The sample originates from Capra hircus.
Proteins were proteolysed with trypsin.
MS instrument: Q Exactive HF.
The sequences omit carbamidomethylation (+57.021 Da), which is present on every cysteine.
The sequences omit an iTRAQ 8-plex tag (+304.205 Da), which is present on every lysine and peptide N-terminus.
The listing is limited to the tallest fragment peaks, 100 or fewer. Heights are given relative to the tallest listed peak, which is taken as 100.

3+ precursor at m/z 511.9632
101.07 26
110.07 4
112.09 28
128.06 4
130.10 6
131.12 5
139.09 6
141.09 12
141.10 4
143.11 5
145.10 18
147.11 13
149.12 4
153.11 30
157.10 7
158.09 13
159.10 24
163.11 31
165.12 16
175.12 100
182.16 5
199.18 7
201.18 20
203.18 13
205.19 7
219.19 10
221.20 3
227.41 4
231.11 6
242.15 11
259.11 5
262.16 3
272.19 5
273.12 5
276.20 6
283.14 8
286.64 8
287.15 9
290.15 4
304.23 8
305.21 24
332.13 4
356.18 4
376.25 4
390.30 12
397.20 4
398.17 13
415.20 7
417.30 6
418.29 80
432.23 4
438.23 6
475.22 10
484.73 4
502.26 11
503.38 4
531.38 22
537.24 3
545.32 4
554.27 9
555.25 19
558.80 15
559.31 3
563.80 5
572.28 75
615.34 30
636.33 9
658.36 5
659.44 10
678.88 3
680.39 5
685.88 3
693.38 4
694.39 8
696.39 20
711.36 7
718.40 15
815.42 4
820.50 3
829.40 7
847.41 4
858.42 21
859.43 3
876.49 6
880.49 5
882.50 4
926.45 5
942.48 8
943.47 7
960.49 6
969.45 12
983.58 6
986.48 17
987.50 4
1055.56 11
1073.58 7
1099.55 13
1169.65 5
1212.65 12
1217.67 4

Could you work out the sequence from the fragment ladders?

Charge 3+ and m/z 511.9632 put the neutral mass of the precursor at 1532.868 Da.

The y series goes from the C-terminus, and its starting value is water plus a proton (19.018):
y1 175.12: +156.10 = R
y2 290.15: +115.03 = D
y4 475.22: +185.07 = maybe A + N, or G + Q; order not shown
y5 572.28: +97.06 = P
From the last y ion to the whole peptide (MH+): 961.60 = an unresolved gap

Reading the b ions from the N-terminus, with a proton (1.007) as the start:
b1 418.29: +417.28 = L/I with the terminal +304.21
b2 531.38: +113.09 = L/I
b3 659.44: +128.06 = Q

Given the precursor mass, the b ion at 659.44 and the y ion at 572.28 break bonds that are 303.16 apart: maybe F + R; order not shown

That gives LLQ[303.16 Da]P[185.07 Da]DR; these steps do not settle the rest. I and L are not distinguished.

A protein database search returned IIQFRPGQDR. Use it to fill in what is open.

303.16: FR, 303.170 by calculation
185.07: GQ, 185.080 by calculation
Whole peptide: calculated 1532.873 Da, measured 1532.868.

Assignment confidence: 99%
Fragment ions: 175.12 (y1), 418.29 (b1), 572.28 (y5), 112.09 (R-NH3 immonium), 101.07 (Q immonium), 531.38 (b2), 858.42 (y7-NH3), 555.25 (y5-NH3), 986.48 (y8-NH3), 558.80 (y9 2+), 1099.55 (y9-NH3), 158.09 (y1-NH3), 390.30 (a1), 242.15 (IQ internal), 502.26 (y8 2+), 475.22 (y4), 659.44 (b3), 554.27 (y5-H2O), 286.64 (y5 2+), 283.14 (PGQ internal), 711.36 (y6-NH3), 438.23 (y7 2+), 680.39 (b9 2+), 273.12 (y2-NH3), 290.15 (y2), 545.32 (IQFR internal), 503.38 (a2), 356.18 (y6-NH3 2+), 432.23 (QFR internal)